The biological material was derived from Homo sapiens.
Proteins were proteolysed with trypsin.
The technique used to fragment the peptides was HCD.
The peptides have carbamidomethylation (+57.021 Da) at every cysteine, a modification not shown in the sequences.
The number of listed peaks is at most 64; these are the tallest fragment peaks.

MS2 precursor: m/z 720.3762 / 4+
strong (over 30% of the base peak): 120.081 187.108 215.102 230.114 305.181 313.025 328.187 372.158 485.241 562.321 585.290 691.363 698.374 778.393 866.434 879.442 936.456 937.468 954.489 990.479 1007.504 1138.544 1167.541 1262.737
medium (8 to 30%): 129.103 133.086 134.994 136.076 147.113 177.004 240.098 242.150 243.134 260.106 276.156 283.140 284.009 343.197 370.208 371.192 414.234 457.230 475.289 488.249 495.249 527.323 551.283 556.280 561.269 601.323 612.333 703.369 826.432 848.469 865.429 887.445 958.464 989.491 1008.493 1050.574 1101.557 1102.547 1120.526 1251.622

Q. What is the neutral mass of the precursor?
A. Using (m/z − 1.00728) × 4, the mass is 2877.476 Da.

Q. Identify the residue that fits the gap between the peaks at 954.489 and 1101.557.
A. Measured gap 147.068 versus residue mass 147.068: a match to phenylalanine (F).

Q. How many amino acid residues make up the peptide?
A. Residue count: 26.

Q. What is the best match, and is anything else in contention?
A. DVLEQIQQFLATQLIMQTSESGISAK [firm, 99%]

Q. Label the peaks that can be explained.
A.
120.08 imm(F)
129.10 y1-H2O
147.11 y1
187.11 a2
215.10 b2
230.11 int TQ
242.15 int QI
243.13 int LE
260.11 int MQ
305.18 y3
328.19 b3
343.20 int TQL
370.21 int QIQ
371.19 int LEQ
414.23 int LATQ
457.23 b4
475.29 y5
495.25 y10-H2O²⁺
562.32 y6
585.29 b5
691.36 y7
698.37 b6
778.39 y8
826.43 b7
879.44 y9
937.47 b8-NH3
954.49 b8
989.49 y10-H2O
990.48 y10-NH3
1007.50 y10
1101.56 b9
1120.53 y11-H2O
1138.54 y11
1251.62 y12

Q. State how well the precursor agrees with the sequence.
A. That is an error of -1.3 ppm, since the calculated m/z is 720.3771.

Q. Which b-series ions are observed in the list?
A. b2, b3, b4, b5, b6, b7, b8 and b9.